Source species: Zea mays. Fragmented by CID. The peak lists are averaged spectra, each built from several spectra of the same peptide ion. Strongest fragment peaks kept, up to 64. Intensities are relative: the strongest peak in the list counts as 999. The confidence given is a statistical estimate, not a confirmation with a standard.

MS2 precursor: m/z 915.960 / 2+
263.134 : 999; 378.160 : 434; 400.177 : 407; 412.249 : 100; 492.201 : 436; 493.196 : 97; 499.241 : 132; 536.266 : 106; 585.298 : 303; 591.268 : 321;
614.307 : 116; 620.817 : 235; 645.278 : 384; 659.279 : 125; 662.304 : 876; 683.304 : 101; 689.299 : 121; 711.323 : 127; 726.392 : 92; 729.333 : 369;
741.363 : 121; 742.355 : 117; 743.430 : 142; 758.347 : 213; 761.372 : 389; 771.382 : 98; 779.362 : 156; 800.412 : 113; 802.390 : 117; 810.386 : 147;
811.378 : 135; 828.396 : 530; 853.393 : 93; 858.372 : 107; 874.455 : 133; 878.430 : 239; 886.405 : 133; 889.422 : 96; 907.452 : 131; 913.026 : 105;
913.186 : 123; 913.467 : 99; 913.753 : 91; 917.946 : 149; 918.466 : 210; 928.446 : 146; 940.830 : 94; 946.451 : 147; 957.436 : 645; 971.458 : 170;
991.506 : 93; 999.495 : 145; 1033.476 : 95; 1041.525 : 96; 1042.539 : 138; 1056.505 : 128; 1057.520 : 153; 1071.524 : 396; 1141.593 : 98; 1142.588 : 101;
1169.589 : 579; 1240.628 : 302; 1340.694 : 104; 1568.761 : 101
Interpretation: VALQSDDVELVAVNDPF, 0.99
Modified residues: none
Share of listed intensity explained: 58%
Protein's organism: Zea mays
Fragment assignments: y2 263.134, y6 662.304, b9 957.436, b11 1169.589, b8 828.396, y4 492.201, y3 378.160, internal AVND 400.177, y7 761.372, y6-17 645.278, b7 729.333, y5 591.268, b12 1240.628, b8-18 810.386, b8-17 811.378, y8 874.455, b7-18 711.323, b6 614.307, a8 800.412, b15 1568.761, a11 13C 1142.588, b4 412.249, a11 1141.593, y4 13C 493.196